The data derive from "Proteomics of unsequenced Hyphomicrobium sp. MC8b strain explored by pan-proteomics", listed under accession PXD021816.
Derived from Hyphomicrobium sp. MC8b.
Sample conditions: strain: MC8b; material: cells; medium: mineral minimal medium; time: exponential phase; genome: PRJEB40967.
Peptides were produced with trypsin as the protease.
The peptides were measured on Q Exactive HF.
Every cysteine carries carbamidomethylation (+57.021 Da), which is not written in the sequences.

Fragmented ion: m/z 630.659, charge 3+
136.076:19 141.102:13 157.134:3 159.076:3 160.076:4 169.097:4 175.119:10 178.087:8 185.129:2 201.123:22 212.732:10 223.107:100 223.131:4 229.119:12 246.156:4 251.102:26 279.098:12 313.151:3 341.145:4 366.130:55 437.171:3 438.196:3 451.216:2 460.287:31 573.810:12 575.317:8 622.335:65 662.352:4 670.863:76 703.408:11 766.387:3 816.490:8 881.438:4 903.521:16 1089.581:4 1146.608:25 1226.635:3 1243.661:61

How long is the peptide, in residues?
The peptide has 18 residues.

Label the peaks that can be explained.
y1 175.12 | y2 246.16 | y4 460.29 | y5 575.32 | y6 703.41 | y7 816.49 | y8 903.52 | y10 1089.58 | y11 1146.61 | y11++ 573.81 | y12 1243.66 | y12++ 622.34 | y13++ 670.86 | b2 251.10 | b3 366.13 | y12-NH3 1226.64 | y13-NH3++ 662.35 | a2 223.11 | internal AP-CO 141.10 | internal IA-CO 157.13 | internal AP 169.10 | internal IA 185.13 | internal SL 201.12 | internal DI 229.12 | internal YD 279.10 | internal PGGE 341.15 | internal PPGGE 438.20 | imm(Y) 136.08

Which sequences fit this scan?
SYDIAPPGGESLKDTLAR (prob. 0.99)